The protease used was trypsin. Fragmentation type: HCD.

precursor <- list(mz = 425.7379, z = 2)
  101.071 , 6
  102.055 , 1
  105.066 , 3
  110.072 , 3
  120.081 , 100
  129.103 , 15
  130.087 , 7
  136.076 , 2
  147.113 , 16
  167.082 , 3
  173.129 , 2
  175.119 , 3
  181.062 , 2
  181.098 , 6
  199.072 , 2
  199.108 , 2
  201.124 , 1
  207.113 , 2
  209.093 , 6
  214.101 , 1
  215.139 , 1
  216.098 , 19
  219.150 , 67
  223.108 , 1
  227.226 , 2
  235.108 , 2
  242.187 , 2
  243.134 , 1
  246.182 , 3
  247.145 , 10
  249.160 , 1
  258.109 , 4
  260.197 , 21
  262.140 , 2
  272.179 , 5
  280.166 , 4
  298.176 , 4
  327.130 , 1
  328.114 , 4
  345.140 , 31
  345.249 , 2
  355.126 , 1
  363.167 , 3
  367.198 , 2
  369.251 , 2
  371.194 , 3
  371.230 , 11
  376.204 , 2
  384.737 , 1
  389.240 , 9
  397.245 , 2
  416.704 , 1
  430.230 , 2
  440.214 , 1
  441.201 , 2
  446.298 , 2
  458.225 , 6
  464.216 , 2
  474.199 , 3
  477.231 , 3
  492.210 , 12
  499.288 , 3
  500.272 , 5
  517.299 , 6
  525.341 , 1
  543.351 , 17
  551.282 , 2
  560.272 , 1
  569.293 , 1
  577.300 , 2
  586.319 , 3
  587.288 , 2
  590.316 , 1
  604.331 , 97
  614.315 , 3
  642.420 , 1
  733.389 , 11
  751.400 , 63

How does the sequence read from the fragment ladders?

Given a precursor m/z of 425.7379 and a charge of 2+, the neutral mass equals 849.461 Da.

Beginning at water plus a proton (19.018), read the y ions from the C-terminus:
y1 147.113: +128.095 = K
y2 260.197: +113.084 = L/I
y3 389.240: +129.043 = E
y4 517.299: +128.059 = Q
y5 604.331: +87.032 = S
y6 751.400: +147.069 = F
Gap from the last y ion to MH+: 99.07 = V

The peptide comes out as VFSQELK, calculated mass 849.460 Da. The steps do not tell L from I, so the letters chosen there are not shown by the ladders.

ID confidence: 99%
Assignments: imm(F) at 120.081, y5 at 604.331, a2 at 219.150, y6 at 751.400, internal SQE at 345.140, y2 at 260.197, internal SQ at 216.098, y1 at 147.113, y1-H2O at 129.103, internal FSQE at 492.210, y6-H2O at 733.389, y3-H2O at 371.230, b2 at 247.145, y3 at 389.240, y1-NH3 at 130.087, imm(Q) at 101.071, y4 at 517.299, internal SQEL at 458.225, y4-NH3 at 500.272, internal QE at 258.109, internal FSQ at 363.167, y4-H2O at 499.288, y5-H2O at 586.319, internal QEL at 371.194, y2-H2O at 242.187, internal FS-CO at 207.113, internal FS at 235.108, y6^2 at 376.204, y6-H2O^2 at 367.198, internal SQE-H2O at 327.130, internal EL at 243.134, imm(E) at 102.055, internal EL-CO at 215.139